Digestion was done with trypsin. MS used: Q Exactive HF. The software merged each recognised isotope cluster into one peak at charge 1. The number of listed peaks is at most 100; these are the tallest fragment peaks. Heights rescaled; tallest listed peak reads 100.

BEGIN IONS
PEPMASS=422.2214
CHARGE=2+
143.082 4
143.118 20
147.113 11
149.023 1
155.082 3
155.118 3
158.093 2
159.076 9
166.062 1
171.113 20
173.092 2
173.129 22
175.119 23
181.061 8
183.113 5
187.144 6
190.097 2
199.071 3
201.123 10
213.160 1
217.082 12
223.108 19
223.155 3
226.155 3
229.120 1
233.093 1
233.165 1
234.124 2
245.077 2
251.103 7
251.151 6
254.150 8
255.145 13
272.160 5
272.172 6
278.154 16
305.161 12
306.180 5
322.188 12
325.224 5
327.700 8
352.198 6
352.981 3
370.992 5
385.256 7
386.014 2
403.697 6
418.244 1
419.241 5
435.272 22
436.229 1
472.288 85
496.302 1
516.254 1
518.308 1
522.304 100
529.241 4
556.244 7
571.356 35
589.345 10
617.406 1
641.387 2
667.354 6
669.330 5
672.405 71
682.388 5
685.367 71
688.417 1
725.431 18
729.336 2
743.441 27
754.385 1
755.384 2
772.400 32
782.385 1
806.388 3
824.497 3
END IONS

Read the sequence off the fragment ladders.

Precursor record: m/z 422.2214 | charge 2+ | neutral mass 842.428 Da.

y fragments, read from the C-terminus, starting with one water and one proton (19.018):
y1 175.119: +156.101 = R
y2 322.188: +147.069 = F
y3 435.272: +113.084 = L/I
y4 522.304: +87.032 = S
y5 685.367: +163.063 = Y
y6 772.400: +87.033 = S
MH+ exceeds the last y ion by 71.04, corresponding to A

b series, N-terminal residue first, counted from a proton (1.007):
b2 159.076: +158.069 = perhaps A + S, or G + T (order unknown)
b? 669.330: +510.254 = a gap, not read here
MH+ minus water minus the last b ion: 156.09 = R

The peptide that matches is ASYSLFR, with a calculated mass of 842.429 Da. The steps do not tell L from I, so the letters chosen there are not shown by the ladders.

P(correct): 99%
Peak annotations: y1-NH3 at 158.093, b2 at 159.076, y1 at 175.119, y2-NH3 at 305.161, y2 at 322.188, y3-NH3 at 418.244, y3 at 435.272, y4 at 522.304, y5-H2O at 667.354, b6 at 669.330, y5 at 685.367, y6-H2O at 754.385, y6 at 772.400